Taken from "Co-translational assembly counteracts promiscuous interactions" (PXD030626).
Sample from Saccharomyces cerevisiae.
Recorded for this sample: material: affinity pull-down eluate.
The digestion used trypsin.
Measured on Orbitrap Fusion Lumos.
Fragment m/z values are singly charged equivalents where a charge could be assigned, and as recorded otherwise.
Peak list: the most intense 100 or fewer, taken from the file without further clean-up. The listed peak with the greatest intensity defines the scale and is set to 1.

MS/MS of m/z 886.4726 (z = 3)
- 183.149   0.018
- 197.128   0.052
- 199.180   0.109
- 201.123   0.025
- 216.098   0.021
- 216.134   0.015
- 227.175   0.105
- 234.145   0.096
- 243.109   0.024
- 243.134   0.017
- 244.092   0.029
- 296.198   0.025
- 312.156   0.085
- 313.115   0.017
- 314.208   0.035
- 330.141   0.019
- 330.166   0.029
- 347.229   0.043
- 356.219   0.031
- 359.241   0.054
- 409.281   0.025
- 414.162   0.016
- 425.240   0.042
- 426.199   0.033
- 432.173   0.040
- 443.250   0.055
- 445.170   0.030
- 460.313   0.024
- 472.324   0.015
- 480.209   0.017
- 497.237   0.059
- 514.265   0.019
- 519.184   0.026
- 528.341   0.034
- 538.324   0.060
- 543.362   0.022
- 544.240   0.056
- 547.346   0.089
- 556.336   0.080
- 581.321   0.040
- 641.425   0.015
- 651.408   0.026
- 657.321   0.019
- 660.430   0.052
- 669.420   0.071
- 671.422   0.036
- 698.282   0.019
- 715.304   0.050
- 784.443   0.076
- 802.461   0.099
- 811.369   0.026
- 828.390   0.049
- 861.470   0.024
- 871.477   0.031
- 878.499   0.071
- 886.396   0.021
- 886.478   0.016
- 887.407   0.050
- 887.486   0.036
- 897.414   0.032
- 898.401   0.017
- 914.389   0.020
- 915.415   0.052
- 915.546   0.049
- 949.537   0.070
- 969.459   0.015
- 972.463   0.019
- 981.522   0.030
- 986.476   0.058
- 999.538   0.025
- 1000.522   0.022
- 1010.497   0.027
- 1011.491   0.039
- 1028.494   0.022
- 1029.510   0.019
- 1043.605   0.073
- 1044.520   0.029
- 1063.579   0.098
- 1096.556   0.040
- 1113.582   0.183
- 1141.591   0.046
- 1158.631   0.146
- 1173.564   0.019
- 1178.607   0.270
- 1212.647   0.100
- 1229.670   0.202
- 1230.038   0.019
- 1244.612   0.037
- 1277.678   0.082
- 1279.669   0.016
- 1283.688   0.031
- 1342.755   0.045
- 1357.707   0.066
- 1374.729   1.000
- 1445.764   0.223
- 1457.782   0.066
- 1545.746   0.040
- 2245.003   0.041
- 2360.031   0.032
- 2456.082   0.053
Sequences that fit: {"LLESLLDSQNVAPVDNAW[Dioxidation]ISLISK": "90%"}
Modifications: dioxidation on W18; Monoisotopic mass: 2656.3960 Da; Precursor error: +0.0 ppm; Backbone bonds with an ion: 21 of 23; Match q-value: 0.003; Neutral mass: 2656.396 Da; Residues whose order the peaks leave open: S23-K24
Fragment annotation:
- 1374.729: y12
- 1178.607: y10
- 1445.764: y13
- 1113.582: b10
- 199.180: a2
- 227.175: b2
- 1212.647: b11
- 1063.579: y9
- 234.145: y2
- 547.346: y5
- 312.156: PVD internal
- 1277.678: y11
- 556.336: b5
- 784.443: b7
- 669.420: b6
- 878.499: y7
- 949.537: y8
- 1357.707: y12-NH3
- 538.324: b5-H2O
- 497.237: PVDNA internal
- 443.250: b4
- 197.128: PV internal
- 660.430: y6
- 715.304: PVDNAW[Dioxidation] internal
- 347.229: y3
- 425.240: b4-H2O
- 1096.556: b10-NH3
- 314.208: SLL internal
- 528.341: a5
- 426.199: PVDN internal
- 356.219: b3
- 1283.688: b12
- 871.477: b8
- 981.522: b9-H2O
- 445.170: DSQN internal
- 330.166: LES internal
- 651.408: b6-H2O
- 519.184: DNAW[Dioxidation] internal
- 201.123: SL internal
- 296.198: SLL-H2O internal
- 999.538: b9
- 243.109: QN internal
- 460.313: y4
- 861.470: y7-NH3
- 216.098: SQ internal
- 330.141: SQN internal
- 243.134: LE internal
- 886.478: precursor 3+
- 641.425: a6
- 216.134: y2-H2O